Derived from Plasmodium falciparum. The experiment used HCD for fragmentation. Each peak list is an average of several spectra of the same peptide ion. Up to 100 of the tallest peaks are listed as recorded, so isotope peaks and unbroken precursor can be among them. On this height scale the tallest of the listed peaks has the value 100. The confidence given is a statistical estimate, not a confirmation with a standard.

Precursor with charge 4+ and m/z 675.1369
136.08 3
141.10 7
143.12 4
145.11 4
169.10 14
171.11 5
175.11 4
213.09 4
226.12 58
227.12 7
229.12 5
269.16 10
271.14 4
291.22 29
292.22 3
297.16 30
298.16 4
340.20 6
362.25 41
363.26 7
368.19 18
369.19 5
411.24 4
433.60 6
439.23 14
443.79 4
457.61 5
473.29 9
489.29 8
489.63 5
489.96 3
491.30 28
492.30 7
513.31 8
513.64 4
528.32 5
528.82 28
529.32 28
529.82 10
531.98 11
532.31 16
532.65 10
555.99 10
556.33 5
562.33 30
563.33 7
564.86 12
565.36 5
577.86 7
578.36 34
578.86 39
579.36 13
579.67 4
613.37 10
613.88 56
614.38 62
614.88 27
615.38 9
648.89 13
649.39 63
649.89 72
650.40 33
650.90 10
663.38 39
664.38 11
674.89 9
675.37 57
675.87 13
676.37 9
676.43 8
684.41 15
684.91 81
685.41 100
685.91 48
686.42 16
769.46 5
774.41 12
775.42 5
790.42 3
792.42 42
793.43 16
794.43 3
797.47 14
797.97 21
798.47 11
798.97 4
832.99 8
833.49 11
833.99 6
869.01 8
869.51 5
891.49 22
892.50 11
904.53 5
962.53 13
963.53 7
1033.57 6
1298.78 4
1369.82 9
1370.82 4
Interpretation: [iTRAQ4plex]-K[iTRAQ4plex]LQNIGGGVAAAPAGAAAVETAEAK[iTRAQ4plex]
P(correct): 0.99
Alternatives: none
Mods: an iTRAQ 4-plex tag on the N-terminus, an iTRAQ 4-plex tag on K1 and an iTRAQ 4-plex tag on K25 | Intensity explained: 80% | Backbone bonds with an ion: 15 of 24 | Protein match: Large ribosomal subunit protein P2 (MAL3P3.19, O00806) | Position in protein: 63-87 | Species: Plasmodium falciparum | Stretches of unproven order: K1-G8, P13-G15
Annotation:
291.22,y_1
362.25,y_2
491.30,y_3
562.33,y_4
663.38,y_5
792.42,y_6
891.49,y_7
962.53,y_8
1033.57,y_9
528.82,b_8++
578.36,b_9++
613.88,b_10++
649.39,b_11++
684.91,b_12++
797.47,b_15++
832.99,b_16++
473.29,y_3-H2O
774.41,y_6-H2O
141.10,internal AP-CO
143.12,internal IG-CO
169.10,internal AP
171.11,internal IG
226.12,internal PAG
229.12,internal VE
271.14,internal GGGV
297.16,internal APAG
368.19,internal PAGAA
439.23,internal PAGAAA
145.11,intact tag
227.12,internal PAG isotope
292.22,y_1 isotope
298.16,internal APAG isotope
363.26,y_2 isotope
369.19,internal PAGAA isotope
492.30,y_3 isotope
529.32,b_8++ isotope
529.82,b_8++ 2nd isotope
563.33,y_4 isotope
578.86,b_9++ isotope
579.36,b_9++ 2nd isotope
614.38,b_10++ isotope
614.88,b_10++ 2nd isotope
615.38,b_10++ 3rd isotope
649.89,b_11++ isotope
650.40,b_11++ 2nd isotope
650.90,b_11++ 3rd isotope
664.38,y_5 isotope
685.41,b_12++ isotope
685.91,b_12++ 2nd isotope
686.42,b_12++ 3rd isotope
775.42,y_6-H2O isotope
793.43,y_6 isotope
794.43,y_6 2nd isotope
797.97,b_15++ isotope
798.47,b_15++ 2nd isotope
798.97,b_15++ 3rd isotope
833.49,b_16++ isotope
833.99,b_16++ 2nd isotope
892.50,y_7 isotope
963.53,y_8 isotope